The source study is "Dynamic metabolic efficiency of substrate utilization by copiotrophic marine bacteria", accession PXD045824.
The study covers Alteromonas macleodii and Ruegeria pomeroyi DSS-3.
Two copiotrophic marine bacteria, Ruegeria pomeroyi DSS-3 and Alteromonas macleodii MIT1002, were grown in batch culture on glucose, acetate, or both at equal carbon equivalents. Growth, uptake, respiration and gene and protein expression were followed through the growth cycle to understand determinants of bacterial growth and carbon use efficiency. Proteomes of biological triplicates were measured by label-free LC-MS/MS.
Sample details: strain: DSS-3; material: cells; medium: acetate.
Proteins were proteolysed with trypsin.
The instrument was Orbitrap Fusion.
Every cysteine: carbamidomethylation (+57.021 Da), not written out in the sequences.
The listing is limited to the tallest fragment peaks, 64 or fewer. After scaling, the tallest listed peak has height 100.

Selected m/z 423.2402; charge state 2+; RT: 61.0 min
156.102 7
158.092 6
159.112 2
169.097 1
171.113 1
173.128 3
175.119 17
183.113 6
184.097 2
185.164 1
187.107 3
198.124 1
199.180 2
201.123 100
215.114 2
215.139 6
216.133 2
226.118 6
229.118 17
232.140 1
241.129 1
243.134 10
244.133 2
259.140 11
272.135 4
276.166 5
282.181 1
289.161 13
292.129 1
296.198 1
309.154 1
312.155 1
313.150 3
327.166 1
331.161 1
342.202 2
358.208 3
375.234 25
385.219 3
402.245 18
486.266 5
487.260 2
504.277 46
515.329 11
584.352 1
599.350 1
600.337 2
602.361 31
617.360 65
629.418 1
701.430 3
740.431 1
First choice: DIIEVTR - confident
Mods: none; Formula: C36H64N10O13; Monoisotopic mass: 844.4654 Da; Backbone bonds with an ion: 5 of 6; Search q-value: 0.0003; Precursor neutral mass: 844.466 Da
Fragment assignments:
156.102 7 ?
158.092 6 y(1)-NH3
159.112 2 ?
169.097 1 ?
171.113 1 ?
173.128 3 ?
175.119 17 y(1)
183.113 6 ?
184.097 2 ?
185.164 1 ?
187.107 3 ?
198.124 1 ?
199.180 2 ?
201.123 100 a(2)
215.114 2 ?
215.139 6 internal IE-CO
216.133 2 ?
226.118 6 ?
229.118 17 b(2)
232.140 1 ?
241.129 1 ?
243.134 10 internal IE
244.133 2 ?
259.140 11 y(2)-NH3
272.135 4 ?
276.166 5 y(2)
282.181 1 ?
289.161 13 ?
292.129 1 ?
296.198 1 ?
309.154 1 ?
312.155 1 ?
313.150 3 ?
327.166 1 ?
331.161 1 ?
342.202 2 b(3)
358.208 3 y(3)-NH3
375.234 25 y(3)
385.219 3 ?
402.245 18 ?
486.266 5 y(4)-H2O
487.260 2 ?
504.277 46 y(4)
515.329 11 ?
584.352 1 ?
599.350 1 y(5)-H2O
600.337 2 y(5)-NH3
602.361 31 ?
617.360 65 y(5)
629.418 1 ?
701.430 3 ?
740.431 1 ?